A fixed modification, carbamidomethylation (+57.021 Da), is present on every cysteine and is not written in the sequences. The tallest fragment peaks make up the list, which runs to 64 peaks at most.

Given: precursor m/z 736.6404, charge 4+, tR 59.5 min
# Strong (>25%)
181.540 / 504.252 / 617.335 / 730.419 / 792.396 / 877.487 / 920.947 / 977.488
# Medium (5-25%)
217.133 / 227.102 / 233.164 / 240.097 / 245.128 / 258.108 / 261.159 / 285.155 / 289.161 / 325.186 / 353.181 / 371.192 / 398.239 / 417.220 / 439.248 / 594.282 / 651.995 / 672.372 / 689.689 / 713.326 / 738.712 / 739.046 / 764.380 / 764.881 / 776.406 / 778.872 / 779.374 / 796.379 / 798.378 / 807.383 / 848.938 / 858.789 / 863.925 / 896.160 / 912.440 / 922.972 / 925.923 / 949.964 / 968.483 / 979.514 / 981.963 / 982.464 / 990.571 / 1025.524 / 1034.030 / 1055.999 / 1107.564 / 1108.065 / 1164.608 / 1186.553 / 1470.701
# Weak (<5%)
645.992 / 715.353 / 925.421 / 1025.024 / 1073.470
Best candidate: EQLPESAYM[Oxidation]HQLLGLNLLFLLSQNR (prob. 99%)
Modifications: oxidation on M9; Formula: C132H211N35O39S; Share of listed intensity explained: 72%; Cleavages seen: 13 of 24; Protein: 26S proteasome non-ATPase regulatory subunit 8 (PSMD8, P48556); Position in protein: 180-204; Taxon: Homo sapiens; Observed mass: 2942.532 Da
Peak labels: [(227.102, "int PE"), (233.164, "int LF-CO"), (240.097, "b2-H2O"), (258.108, "b2"), (261.159, "int LF"), (285.155, "int GLN"), (289.161, "y2"), (353.181, "b3-H2O"), (371.192, "b3"), (398.239, "int LGLN"), (417.220, "y3"), (439.248, "y7++"), (504.252, "y4"), (617.335, "y5"), (713.326, "b12-H2O++"), (730.419, "y6"), (778.872, "b13++"), (779.374, "b13++ isotope"), (798.378, "b14-H2O++"), (807.383, "b14++"), (863.925, "b15++"), (877.487, "y7"), (912.440, "b16-NH3++"), (920.947, "b16++"), (968.483, "b17-H2O++"), (977.488, "b17++"), (990.571, "y8"), (1025.024, "b18-H2O++"), (1025.524, "b18-NH3++"), (1034.030, "b18++"), (1107.564, "b19++"), (1108.065, "b19++ isotope")]

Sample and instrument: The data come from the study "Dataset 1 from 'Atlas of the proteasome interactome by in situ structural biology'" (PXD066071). The analysed material came from Homo sapiens. Sample conditions: treatment: in situ SDA crosslinking with UV; fraction: SEC fraction 5. Digestion was done with trypsin. The mass spectrometer was Orbitrap Eclipse.